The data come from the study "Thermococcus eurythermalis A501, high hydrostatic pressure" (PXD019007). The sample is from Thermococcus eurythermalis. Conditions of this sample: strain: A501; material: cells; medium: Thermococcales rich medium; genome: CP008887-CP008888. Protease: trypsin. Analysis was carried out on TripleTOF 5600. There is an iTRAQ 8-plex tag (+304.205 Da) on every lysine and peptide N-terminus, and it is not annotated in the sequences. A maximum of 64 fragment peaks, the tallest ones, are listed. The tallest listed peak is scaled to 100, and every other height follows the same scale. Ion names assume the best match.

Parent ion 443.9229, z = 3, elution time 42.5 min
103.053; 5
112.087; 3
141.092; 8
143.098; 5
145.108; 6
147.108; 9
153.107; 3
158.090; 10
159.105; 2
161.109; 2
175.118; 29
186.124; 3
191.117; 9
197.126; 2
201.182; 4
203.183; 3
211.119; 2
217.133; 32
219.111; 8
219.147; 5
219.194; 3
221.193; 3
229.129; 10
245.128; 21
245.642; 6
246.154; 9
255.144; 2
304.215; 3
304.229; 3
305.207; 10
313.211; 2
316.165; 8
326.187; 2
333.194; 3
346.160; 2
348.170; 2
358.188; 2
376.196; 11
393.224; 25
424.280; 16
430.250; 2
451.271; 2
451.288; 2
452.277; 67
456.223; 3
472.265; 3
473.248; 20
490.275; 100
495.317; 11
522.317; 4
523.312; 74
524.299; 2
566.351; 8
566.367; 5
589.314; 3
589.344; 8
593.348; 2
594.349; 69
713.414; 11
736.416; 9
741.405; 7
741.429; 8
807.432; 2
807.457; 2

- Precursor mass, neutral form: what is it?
  The neutral mass is 1328.747 Da, from (m/z − 1.00728) × 3.

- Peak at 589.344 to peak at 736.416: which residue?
  The spacing of 147.072 matches phenylalanine (F), whose residue mass is 147.068.

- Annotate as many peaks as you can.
  y1 +R: 175.118
y2 +A: 246.154
y3 +F: 393.224
y4 +P: 490.275
y4^2+: 245.642
y5 +V: 589.344
y6 +F: 736.416
y7 +A: 807.457
b1 +F: 452.277
b2 +A: 523.312
b3 +A: 594.349
b4 +F: 741.429
y1-NH3: 158.090
y2-NH3: 229.129
y3-NH3: 376.196
y4-H2O: 472.265
y4-NH3: 473.248
a1: 424.280
a2: 495.317
a3: 566.367
AF-CO internal: 191.117
VP internal: 197.126
PF-CO internal: 217.133
AF internal: 219.111
PF internal: 245.128
PFA internal: 316.165
Imm-R-NH3: 112.087

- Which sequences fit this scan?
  {"FAAFVPFAR": 0.99}

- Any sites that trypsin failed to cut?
  Missed cleavages: none.